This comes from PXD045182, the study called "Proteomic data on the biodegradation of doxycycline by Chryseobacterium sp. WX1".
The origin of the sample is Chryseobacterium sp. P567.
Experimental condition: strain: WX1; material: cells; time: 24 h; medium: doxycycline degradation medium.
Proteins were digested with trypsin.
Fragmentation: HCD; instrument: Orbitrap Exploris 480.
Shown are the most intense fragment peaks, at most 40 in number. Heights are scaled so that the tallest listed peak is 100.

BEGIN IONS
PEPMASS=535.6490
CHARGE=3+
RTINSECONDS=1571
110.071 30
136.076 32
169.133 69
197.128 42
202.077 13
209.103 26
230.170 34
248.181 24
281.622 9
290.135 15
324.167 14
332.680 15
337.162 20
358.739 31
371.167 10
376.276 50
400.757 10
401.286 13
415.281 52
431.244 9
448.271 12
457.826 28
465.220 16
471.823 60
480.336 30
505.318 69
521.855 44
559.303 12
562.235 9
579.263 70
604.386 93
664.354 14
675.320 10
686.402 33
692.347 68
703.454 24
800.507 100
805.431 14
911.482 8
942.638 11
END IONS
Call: AHQQNIIPVVEK[TMT6plex]
Reliability: near certain, 99%
Mods: a TMT 6/10/11-plex tag on K12
Elemental formula: C69[13C]4H122N19[15N]O20
Calculated mass: 1603.9249 Da
Error: +0.2 ppm
Explained intensity: 65%
Precursor neutral mass: 1603.925 Da
Peak assignments: 376.276 (y1); 505.318 (y2); 604.386 (y3); 703.454 (y4); 800.507 (y5); 400.757 (y5^2); 209.103 (b2); 337.162 (b3); 465.220 (b4); 579.263 (b5); 290.135 (b5^2); 692.347 (b6); 805.431 (b7); 562.235 (b5-NH3); 281.622 (b5-NH3^2); 675.320 (b6-NH3); 664.354 (a6); 169.133 (internal PV-CO); 197.128 (internal PV); 371.167 (internal QQN); 110.071 (imm H); 230.170 (intact tag)